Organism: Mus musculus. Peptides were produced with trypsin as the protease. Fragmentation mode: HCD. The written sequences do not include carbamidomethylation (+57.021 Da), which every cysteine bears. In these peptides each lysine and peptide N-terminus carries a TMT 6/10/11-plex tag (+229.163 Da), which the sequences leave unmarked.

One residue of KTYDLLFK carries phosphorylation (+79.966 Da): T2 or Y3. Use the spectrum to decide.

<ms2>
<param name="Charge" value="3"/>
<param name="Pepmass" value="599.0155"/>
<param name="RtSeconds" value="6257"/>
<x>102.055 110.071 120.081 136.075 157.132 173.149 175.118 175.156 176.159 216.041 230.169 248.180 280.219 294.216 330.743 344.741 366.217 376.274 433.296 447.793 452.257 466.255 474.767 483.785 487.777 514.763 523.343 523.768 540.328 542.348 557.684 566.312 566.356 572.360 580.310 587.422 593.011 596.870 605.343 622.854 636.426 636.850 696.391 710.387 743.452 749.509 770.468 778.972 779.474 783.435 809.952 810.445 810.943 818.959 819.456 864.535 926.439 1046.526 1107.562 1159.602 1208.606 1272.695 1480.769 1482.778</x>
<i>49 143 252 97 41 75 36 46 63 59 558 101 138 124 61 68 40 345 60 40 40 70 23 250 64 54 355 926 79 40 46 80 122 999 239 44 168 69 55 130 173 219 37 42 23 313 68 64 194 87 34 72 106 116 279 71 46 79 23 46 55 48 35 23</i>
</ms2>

Y3 is the site: KTY[+79.9663]DLLFK. There is a fit between b2²⁺ at 344.741 and y6 at 1107.562 and Y3, and none between b2²⁺ at 344.741 and y6 at 1107.562 and T2.

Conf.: 99%
Peak annotations:
120.081 immonium F
136.075 immonium Y
216.041 immonium Y(ph)
230.169 cleaved tag
294.216 b1²⁺
344.741 b2²⁺
376.274 y1
466.255 b3²⁺
514.763 b4-H2O²⁺
523.343 y2
523.768 b4²⁺
566.356 precursor-H3PO4³⁺
580.310 b5²⁺
587.422 b1
593.011 precursor-H2O³⁺
636.426 y3
636.850 b6²⁺
710.387 b7²⁺
749.509 y4
864.535 y5
1046.526 b4
1107.562 y6
1159.602 b5
1208.606 y7
1272.695 b6